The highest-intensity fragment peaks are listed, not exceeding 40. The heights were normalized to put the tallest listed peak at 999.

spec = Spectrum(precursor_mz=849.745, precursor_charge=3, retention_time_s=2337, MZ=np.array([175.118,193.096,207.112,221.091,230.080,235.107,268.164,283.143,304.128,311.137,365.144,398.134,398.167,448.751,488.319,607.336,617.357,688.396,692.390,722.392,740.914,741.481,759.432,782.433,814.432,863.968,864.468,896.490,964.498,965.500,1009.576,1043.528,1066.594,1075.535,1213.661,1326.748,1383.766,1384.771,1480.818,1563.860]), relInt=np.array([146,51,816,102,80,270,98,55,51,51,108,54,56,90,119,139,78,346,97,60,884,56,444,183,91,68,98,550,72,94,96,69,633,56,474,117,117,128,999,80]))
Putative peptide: SFYGTNSYM(+15.99)PGLFGLHAAETVIR (prob. 0.99)
Explained intensity: 93%; Backbone bonds with an ion: 15 of 22; Species: Flavobacterium johnsoniae; Measured neutral mass: 2546.213 Da; Residues whose order the peaks leave open: S1-F2, G4-Y8, T20-I22
Matched peaks: 1480.818 = y14+; 740.914 = y14++; 207.112 = a2+; 1066.594 = y10+; 896.490 = y8+; 1213.661 = y11+; 759.432 = y7+; 688.396 = y6+; 235.107 = b2+; 782.433 = y15-CH4SO++; 175.118 = y1+; 607.336 = y11++; 1384.771 = y13+ M+1; 488.319 = y4+; 1383.766 = y13+; 1326.748 = y12+; 365.144 = int. NSY; 221.091 = int. YG; 268.164 = int. PGL; 692.390 = y13++; 1009.576 = y9+; 814.432 = y15++; 448.751 = y8++; 1563.860 = y15-CH4SO+; 617.357 = y5+; 1043.528 = y20-CH4SO++; 398.167 = b3+; 1075.535 = y20++; 283.143 = int. FY-CO; 398.134 = int. SYM(+15.99); 193.096 = int. YG-CO; 311.137 = int. FY

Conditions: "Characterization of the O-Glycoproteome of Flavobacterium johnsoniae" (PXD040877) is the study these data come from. The biological source of the sample is Flavobacterium johnsoniae UW101. Sample conditions: strain: UW101; material: soluble fraction; extract: SDS-PAGE gel bands, trypsin digest. The digestion used trypsin. Which instrument? Orbitrap Fusion Lumos.